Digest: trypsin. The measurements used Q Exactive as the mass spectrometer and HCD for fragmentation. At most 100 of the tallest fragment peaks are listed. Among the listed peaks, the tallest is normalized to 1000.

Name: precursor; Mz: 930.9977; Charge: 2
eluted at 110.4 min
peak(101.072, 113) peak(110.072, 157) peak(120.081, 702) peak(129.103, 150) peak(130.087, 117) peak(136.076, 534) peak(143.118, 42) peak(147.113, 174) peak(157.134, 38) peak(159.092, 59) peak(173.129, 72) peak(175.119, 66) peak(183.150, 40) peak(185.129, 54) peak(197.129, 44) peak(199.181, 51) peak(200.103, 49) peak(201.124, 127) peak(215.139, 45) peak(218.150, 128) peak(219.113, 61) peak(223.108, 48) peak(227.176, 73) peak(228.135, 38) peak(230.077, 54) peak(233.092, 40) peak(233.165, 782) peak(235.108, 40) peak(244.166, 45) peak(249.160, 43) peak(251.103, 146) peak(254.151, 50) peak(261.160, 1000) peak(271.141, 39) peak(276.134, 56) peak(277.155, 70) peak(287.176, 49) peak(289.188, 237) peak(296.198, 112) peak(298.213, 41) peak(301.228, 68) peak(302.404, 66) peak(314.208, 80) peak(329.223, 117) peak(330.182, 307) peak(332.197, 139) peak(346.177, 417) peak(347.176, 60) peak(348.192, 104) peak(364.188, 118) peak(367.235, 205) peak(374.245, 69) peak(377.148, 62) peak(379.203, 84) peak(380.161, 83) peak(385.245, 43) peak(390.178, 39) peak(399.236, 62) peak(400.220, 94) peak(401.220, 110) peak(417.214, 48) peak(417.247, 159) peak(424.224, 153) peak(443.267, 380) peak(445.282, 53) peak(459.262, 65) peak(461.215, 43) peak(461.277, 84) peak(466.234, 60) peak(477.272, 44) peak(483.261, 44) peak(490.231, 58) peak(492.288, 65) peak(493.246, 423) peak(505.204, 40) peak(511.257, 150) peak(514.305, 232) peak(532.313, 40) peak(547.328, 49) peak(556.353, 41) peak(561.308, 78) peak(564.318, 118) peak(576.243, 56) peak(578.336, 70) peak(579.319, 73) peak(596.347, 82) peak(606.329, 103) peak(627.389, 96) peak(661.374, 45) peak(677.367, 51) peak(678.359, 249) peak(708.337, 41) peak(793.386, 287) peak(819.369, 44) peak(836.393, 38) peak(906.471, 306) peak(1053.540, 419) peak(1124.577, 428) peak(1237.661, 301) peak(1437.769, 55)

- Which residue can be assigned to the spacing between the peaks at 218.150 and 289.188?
  gap=71.038; residue=alanine (A); residue mass=71.037

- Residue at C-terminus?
  The residue is lysine (K).

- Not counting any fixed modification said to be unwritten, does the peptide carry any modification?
  The answer is no.

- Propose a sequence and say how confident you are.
  FLYSILAFIDNFQAAK
Est. probability: 99%

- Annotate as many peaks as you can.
  101.072 (immonium Q) | 120.081 (immonium F) | 129.103 (y_1-H2O) | 130.087 (y_1-NH3) | 136.076 (immonium Y) | 147.113 (y_1) | 157.134 (int. LA-CO) | 185.129 (int. LA) | 199.181 (int. IL-CO) | 200.103 (int. QA) | 201.124 (y_2-NH3) | 218.150 (y_2) | 219.113 (int. AF) | 223.108 (int. YS-CO) | 227.176 (int. IL) | 230.077 (int. DN) | 233.092 (int. YS-H2O) | 233.165 (a_2) | 249.160 (int. LY-CO) | 251.103 (int. YS) | 261.160 (b_2) | 271.141 (int. QAA) | 276.134 (int. FQ) | 277.155 (int. LY) | 289.188 (y_3) | 296.198 (int. SIL-H2O) | 298.213 (int. ILA) | 314.208 (int. SIL) | 332.197 (int. LAF) | 346.177 (int. LYS-H2O) | 364.188 (int. LYS) | 377.148 (int. DNF) | 385.245 (int. SILA) | 390.178 (int. NFQ) | 399.236 (y_4-H2O) | 400.220 (y_4-NH3) | 417.247 (y_4) | 424.224 (b_3) | 445.282 (int. ILAF) | 461.215 (int. NFQA) | 477.272 (int. LYSI) | 483.261 (a_4) | 490.231 (int. FIDN) | 493.246 (b_4-H2O) | 505.204 (int. DNFQ) | 511.257 (b_4) | 564.318 (y_5) | 606.329 (b_5-H2O) | 678.359 (y_6) | 793.386 (y_7) | 906.471 (y_8) | 1053.540 (y_9) | 1124.577 (y_10) | 1237.661 (y_11) | 1437.769 (y_13)

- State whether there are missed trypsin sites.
  No, none.